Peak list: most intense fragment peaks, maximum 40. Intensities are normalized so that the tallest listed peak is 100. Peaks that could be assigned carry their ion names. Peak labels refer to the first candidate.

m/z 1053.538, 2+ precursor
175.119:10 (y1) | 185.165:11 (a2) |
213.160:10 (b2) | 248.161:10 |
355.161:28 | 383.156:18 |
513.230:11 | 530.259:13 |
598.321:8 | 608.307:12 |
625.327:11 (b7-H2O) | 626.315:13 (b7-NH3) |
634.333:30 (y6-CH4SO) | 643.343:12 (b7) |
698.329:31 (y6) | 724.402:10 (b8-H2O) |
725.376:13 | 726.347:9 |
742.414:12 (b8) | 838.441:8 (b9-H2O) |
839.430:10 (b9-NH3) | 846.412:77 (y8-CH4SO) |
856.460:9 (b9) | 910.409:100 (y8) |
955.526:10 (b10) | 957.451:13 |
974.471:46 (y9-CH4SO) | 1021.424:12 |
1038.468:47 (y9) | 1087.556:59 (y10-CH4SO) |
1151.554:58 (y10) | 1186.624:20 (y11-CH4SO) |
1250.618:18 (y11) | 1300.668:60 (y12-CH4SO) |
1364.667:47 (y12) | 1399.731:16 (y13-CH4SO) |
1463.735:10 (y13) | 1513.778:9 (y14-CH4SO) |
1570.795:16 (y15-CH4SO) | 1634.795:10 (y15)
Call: VLTGTGNVNVIQPDYAM[+15.9949]AAR 0.99
Mods: oxidation on M17; Monoisotopic mass: 2105.0575 Da; Cleavages seen: 10 of 19; Measured neutral mass: 2105.061 Da; Order taken from the database: V1-L2, T3-T5, G6-N7, P13-D14, Y15-A19

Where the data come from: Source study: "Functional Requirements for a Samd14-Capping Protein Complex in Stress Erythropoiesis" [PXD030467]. Sample details: organism: Mus musculus; material: G1E-ΔEnh cells, anti-HA pulldown. Run on Q Exactive.